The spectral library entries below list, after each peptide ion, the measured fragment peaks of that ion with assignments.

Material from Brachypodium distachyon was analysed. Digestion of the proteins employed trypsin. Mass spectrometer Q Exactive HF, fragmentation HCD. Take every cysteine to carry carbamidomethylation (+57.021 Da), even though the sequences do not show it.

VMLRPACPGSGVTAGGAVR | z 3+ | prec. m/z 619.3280
631.353(100) [y7]
459.267(65) [y5]
166.086(60)
214.926(46)
230.081(45)
530.306(45) [y6]
828.423(40) [b7]
990.498(39)
430.242(37)
175.119(31) [y1]
171.113(28) [int(AV)]
247.111(27)
203.122(27) [a2]
787.443(27) [y9]
129.102(25)
155.118(23)
1126.552(22) [b11]
737.411(21)
143.118(20) [int(AV-CO)]
926.420(19)
136.076(19)
231.115(18) [b2]
311.106(18)
262.151(18)
186.088(18) [int(AGG)]
862.451(15)
874.462(15) [y10]
173.092(15) [int(TA)]
1127.538(15)
302.667(13)
827.348(13)
800.421(12) [a7]
1028.539(12) [y12]
730.419(12) [y8]
575.327(12)
155.082(11) [int(PG)]
242.149(11)
788.435(11)
500.300(10) [b4]
973.473(10)
Match confidence: very high

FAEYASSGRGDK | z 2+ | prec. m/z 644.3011
219.113(100) [b2]
120.081(81) [imm. F]
777.385(74) [y8]
191.118(69) [a2]
706.348(63) [y7]
940.448(54) [y9]
348.155(53) [b3]
1069.493(30) [y10]
619.315(19) [y6]
129.102(17) [y1-H2O]
535.249(16) [y10^2]
526.246(15) [y10-H2O^2]
201.087(14) [int(AE)]
570.769(13) [y11^2]
265.118(13) [int(EY-CO)]
147.113(13) [y1]
136.076(12) [imm. Y]
470.727(12) [y9^2]
364.150(10) [int(AEY)]
532.286(10) [y5]
293.114(9) [int(EY)]
649.289(8)
578.256(8)
195.088(8)
473.273(7)
247.107(7)
110.072(7)
175.119(7)
1140.527(7) [y11]
130.087(7) [y1-NH3]
483.226(7) [a4]
173.093(7) [int(AE-CO)]
386.166(7)
812.352(6)
488.308(6)
302.642(6)
511.221(6) [b4]
760.361(6) [y8-NH3]
320.161(6) [a3]
923.402(6)
Match confidence: very high

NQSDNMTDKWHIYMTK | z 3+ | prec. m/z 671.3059
129.102(100) [y1-H2O]
132.077(73)
204.134(48)
213.087(48)
147.113(46) [y1]
215.234(41)
226.082(39) [b2-NH3]
248.161(34) [y2]
243.109(33) [b2]
130.087(29) [y1-NH3]
542.266(26) [y4]
141.102(26)
175.119(25)
284.123(23)
787.407(23)
792.415(21) [y6]
136.076(21) [imm. Y]
900.492(21)
379.198(20) [y3]
885.401(20) [y14^2]
110.072(19) [imm. H]
317.218(19)
209.056(17)
169.098(17)
120.081(16)
655.353(16) [y5]
302.662(16)
115.051(15)
789.880(15)
185.093(15)
186.125(13)
235.109(13)
317.110(13) [int(SDN)]
183.150(13)
403.200(12)
1112.647(12)
978.479(12) [y7]
198.088(12)
173.129(11)
920.925(10)
Match confidence: very high

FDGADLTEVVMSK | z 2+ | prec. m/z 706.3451
120.081(100) [imm. F]
263.103(35) [b2]
320.124(35) [b3]
235.108(26) [a2]
793.413(23) [y7]
365.185(21) [y3]
217.097(20)
234.145(18) [y2]
1021.523(18) [y9]
464.254(17) [y4]
129.102(17) [y1-H2O]
1149.581(15) [y11]
345.155(13)
244.092(12) [int(DGA)]
147.113(11) [y1]
136.076(10)
692.367(9) [y6]
563.323(9) [y5]
906.494(9) [y8]
359.117(7) [int(DGAD)]
302.637(7)
175.120(7)
1264.602(6) [y12]
330.164(6) [int(DLT)]
429.236(5) [int(TEVV)]
191.118(5)
219.150(5)
110.072(5)
130.087(5) [y1-NH3]
171.113(5)
585.307(5)
216.135(5) [y2-H2O]
363.166(5)
506.190(5) [b5]
459.214(5)
243.109(4)
173.056(4) [int(DG)]
143.118(4)
488.178(4) [b5-H2O]
186.088(4)
Match confidence: very high